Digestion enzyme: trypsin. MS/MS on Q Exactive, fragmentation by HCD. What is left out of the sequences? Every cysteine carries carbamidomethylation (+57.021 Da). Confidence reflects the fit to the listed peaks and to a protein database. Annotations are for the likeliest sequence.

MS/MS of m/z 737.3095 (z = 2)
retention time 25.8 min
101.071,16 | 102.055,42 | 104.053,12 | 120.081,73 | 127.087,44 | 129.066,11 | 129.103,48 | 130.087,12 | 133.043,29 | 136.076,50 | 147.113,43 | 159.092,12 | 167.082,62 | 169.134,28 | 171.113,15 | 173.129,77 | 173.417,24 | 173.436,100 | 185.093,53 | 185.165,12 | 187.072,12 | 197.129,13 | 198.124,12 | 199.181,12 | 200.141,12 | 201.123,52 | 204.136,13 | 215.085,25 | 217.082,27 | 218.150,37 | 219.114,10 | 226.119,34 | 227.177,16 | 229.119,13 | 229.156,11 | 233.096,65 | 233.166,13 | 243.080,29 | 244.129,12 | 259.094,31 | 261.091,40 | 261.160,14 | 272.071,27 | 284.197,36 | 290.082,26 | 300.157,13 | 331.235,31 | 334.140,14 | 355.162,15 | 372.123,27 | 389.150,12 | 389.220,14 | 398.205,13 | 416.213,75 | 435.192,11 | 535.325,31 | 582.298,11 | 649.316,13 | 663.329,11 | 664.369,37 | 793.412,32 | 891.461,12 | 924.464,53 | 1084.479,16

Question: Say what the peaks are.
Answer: y1 +K 147.11, y2 +A 218.15, y3 +L 331.24, y5 +GF 535.33, y6 +E 664.37, y7 +E 793.41, y9 +CM 1084.48, b2 +EM 261.09, y1-H2O 129.10, y1-NH3 130.09, y2-H2O 200.14, y2-NH3 201.12, b2-H2O 243.08, b3-H2O 372.12, a1 102.06, a2 233.10, internal EGF 334.14, internal GFLA 389.22, imm. M 104.05, imm. F 120.08, imm. C(cam) 133.04

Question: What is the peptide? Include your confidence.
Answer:
#1 EMECMEEGFLAK: 99%

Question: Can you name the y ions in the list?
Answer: y1, y2, y3, y5, y6, y7 and y9.

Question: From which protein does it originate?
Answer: Dihydrolipoyllysine-residue acetyltransferase component 2 of pyruvate dehydrogenase complex, mitochondrial (At3g13930, Q8RWN9), residues 156 to 167; it is shared, with other genes numbering 4.